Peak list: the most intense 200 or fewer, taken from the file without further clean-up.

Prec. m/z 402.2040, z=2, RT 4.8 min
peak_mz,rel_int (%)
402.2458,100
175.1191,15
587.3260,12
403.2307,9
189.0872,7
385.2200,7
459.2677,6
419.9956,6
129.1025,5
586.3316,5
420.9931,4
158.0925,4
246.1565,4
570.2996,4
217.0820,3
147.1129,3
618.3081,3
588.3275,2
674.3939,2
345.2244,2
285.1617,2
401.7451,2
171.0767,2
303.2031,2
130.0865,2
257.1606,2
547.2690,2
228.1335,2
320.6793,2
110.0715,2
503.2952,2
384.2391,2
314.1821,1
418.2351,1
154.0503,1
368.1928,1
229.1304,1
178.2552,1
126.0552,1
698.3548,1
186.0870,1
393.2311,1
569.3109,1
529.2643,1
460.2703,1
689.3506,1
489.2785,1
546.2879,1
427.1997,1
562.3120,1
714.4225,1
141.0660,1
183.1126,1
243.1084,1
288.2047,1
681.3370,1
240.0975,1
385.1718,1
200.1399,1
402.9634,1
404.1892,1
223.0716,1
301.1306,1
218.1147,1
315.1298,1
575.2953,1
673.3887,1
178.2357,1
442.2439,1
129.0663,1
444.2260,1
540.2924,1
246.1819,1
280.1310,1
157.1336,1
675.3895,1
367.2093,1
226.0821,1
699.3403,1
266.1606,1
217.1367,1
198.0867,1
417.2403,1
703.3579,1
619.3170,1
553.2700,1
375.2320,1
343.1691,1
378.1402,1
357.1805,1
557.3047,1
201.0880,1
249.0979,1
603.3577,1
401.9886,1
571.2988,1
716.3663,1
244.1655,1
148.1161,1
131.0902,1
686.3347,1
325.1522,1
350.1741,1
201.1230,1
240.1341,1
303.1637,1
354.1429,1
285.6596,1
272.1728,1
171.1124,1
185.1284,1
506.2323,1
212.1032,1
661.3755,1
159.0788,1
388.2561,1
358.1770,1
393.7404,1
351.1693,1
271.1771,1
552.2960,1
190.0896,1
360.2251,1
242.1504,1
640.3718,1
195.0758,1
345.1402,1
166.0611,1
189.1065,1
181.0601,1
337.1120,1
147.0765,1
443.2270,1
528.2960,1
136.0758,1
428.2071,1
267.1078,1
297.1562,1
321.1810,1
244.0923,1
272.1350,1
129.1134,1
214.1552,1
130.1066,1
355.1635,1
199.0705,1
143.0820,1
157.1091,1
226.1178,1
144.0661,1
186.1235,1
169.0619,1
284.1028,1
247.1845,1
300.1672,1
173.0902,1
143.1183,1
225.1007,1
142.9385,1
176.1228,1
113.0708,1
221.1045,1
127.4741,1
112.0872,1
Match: SEQNVAR
Est. probability: 99%
Mods: none
Elemental formula: C31H54N12O13
Matched intensity: 23%
Cleavages seen: 6 of 6
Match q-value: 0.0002
Stretches of unproven order: none
Peaks accounted for: y(1) (175.1191) | y(5) (587.3260) | a(2) (189.0872) | y(4) (459.2677) | y(1)-NH3 (158.0925) | y(2) (246.1565) | y(5)-NH3 (570.2996) | b(2) (217.0820) | y(5) iso1 (588.3275) | y(3) (345.2244) | y(2)-NH3 (229.1304) | y(6)-H2O (698.3548) | y(4) iso1 (460.2703) | y(4)-NH3 (442.2439) | y(6)-NH3 (699.3403) | y(5)-NH3 iso1 (571.2988) | y(6) (716.3663) | y(6)-NH3²⁺ (350.1741) | a(2) iso1 (190.0896) | b(3) (345.1402) | imm R (129.1134) | b(2)-H2O (199.0705) | y(1)-H2O (157.1091) | y(1) iso1 (176.1228) | imm R-NH3 (112.0872)

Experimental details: Derived from Moorella thermoacetica ATCC 39073. Sample conditions: strain: ATCC 39073. The peptides come from proteins digested with trypsin. The measurements used Orbitrap Fusion Lumos as the mass spectrometer and HCD for fragmentation.